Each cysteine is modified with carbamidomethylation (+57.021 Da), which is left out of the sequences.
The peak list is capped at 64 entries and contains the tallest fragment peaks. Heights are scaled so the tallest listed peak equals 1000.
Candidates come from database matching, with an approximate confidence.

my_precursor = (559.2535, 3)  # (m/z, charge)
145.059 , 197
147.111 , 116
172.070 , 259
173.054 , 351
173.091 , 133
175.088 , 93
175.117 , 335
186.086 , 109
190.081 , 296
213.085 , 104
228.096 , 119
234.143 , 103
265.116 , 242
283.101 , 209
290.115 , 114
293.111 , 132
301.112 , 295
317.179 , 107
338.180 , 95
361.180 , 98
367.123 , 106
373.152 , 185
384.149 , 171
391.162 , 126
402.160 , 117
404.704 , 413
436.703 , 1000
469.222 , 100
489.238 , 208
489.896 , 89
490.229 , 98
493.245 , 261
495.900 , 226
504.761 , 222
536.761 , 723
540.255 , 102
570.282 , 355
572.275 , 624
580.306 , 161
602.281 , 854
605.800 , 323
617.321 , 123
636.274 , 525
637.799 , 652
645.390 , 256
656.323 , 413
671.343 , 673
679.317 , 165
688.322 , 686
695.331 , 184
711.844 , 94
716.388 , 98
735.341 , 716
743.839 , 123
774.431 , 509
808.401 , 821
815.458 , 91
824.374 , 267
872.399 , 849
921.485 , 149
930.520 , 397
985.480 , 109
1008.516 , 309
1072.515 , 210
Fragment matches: 175.117 [y1], 361.180 [y3], 489.238 [y4], 636.274 [y5], 735.341 [y6], 872.399 [y7], 436.703 [y7 2+], 985.480 [y8], 493.245 [y8 2+], 1072.515 [y9], 536.761 [y9 2+], 602.281 [y10 2+], 637.799 [y11 2+], 688.322 [y12 2+], 173.054 [b2], 301.112 [b3], 402.160 [b4], 572.275 [y5-CH4SO], 671.343 [y6-CH4SO], 808.401 [y7-CH4SO], 404.704 [y7-CH4SO 2+], 921.485 [y8-CH4SO], 1008.516 [y9-CH4SO], 504.761 [y9-CH4SO 2+], 570.282 [y10-CH4SO 2+], 605.800 [y11-CH4SO 2+], 656.323 [y12-CH4SO 2+], 679.317 [y12-H2O 2+], 743.839 [y13-NH3 2+], 283.101 [b3-H2O], 384.149 [b4-H2O], 145.059 [a2], 173.091 [int(TA)], 186.086 [int(GQ)], 290.115 [int(AMS)], 338.180 [int(SIH)], 391.162 [int(TAMS)], 469.222 [int(MSIH)]
First choice: DGQTAMSIHVM[+15.9949]QGER - almost certain, 99%
Modified residues: oxidation on M11; Chemical formula: C66H110N22O25S2; Calculated monoisotopic mass: 1674.7454 Da; Error: -4.0 ppm; Explained intensity: 75%; Cleavages seen: 12 of 14; Residues the ladder does not order: D1-G2, G13-E14

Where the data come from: The peptides result from digestion with trypsin. Tandem mass spectra were obtained on Orbitrap Fusion Lumos by means of HCD fragmentation.